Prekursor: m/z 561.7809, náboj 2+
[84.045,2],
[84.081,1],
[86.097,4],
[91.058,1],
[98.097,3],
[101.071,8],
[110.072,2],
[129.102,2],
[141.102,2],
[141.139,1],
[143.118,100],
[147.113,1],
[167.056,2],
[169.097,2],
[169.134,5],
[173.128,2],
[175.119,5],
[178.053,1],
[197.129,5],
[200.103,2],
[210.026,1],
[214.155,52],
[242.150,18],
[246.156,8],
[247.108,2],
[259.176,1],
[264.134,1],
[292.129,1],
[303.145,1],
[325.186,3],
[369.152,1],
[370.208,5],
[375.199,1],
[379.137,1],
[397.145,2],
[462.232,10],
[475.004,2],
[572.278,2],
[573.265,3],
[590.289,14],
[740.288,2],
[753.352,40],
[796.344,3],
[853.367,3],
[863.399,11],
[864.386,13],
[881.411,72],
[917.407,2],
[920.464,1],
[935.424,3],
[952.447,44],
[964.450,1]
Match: (cam)-LAQYQSEAR 0.80
Interpreted peaks: y1 (175.119); y2 (246.156); y3 (375.199); y4 (462.232); y5 (590.289); y6 (753.352); y7 (881.411); y8 (952.447); b2 (242.150); b3 (370.208); y5-H2O (572.278); y5-NH3 (573.265); y7-H2O (863.399); y7-NH3 (864.386); y8-NH3 (935.424); a1 (143.118); a2 (214.155); AQ internal (200.103); QY-CO internal (264.134); QY internal (292.129); E-H2O immonium (84.045); L/I immonium (86.097); Q immonium (101.071)

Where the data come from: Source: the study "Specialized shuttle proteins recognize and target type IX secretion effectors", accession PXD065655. Sample origin: Flavobacterium johnsoniae. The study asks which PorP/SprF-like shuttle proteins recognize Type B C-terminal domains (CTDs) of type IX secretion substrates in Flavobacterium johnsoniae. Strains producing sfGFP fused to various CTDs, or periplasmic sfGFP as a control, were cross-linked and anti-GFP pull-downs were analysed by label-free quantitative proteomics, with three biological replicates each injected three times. Sample details: strain: CJ1827 (streptomycin-resistant derivative of ATCC 17061); material: cell lysate; medium: Casitone Yeast Extract (CYE); extract: anti-GFP co-immunoprecipitation after DSSO cross-linking. Protease used: trypsin. The measurements were made on Q Exactive Plus. Fragment m/z values are singly charged equivalents where a charge could be assigned, and as recorded otherwise.